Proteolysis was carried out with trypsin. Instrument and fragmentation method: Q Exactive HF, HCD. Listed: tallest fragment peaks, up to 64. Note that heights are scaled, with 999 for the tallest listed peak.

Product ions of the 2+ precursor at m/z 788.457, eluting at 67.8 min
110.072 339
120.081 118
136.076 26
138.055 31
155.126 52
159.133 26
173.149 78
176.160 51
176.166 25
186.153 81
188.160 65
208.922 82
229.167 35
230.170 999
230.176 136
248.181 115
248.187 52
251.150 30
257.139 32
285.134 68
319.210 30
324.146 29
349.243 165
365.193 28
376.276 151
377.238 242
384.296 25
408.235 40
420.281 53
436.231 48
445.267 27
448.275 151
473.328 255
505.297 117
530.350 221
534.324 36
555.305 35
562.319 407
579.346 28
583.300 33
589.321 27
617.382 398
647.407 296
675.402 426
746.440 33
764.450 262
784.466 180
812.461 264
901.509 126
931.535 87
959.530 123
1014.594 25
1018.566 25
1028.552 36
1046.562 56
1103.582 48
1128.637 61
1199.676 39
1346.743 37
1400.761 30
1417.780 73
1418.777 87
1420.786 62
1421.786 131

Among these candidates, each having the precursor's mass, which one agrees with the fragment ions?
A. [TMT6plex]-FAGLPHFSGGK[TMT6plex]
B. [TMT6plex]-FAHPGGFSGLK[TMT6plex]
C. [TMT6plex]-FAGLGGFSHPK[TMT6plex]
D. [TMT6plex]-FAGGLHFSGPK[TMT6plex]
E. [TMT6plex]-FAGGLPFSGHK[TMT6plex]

Candidate D. Counting the matched b and y ions gives 6 for A, 5 for B, 10 for C, 18 for D and 10 for E.

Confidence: 99%
Peak assignments: tag ion 230.170; b5+ 675.402; b4+ 562.319; y4+ 617.382; H immonium 110.072; a5+ 647.407; b6+ 812.461; y5+ 764.450; y2+ 473.328; b1+ 377.238; y3+ 530.350; a6+ 784.466; a1+ 349.243; b2+ 448.275; y1+ 376.276; y6+ 901.509; b7+ 959.530; F immonium 120.081; b3+ 505.297; a7+ 931.535; internal HF 285.134; y9+ 1128.637; b8+ 1046.562; a2+ 420.281; b9+ 1103.582; y10+ 1199.676; a4+ 534.324; b8-H2O+ 1028.552; y5-H2O+ 746.440; internal HF-CO 257.139; internal LH 251.150; internal GGLH 365.193; a8+ 1018.566; y7+ 1014.594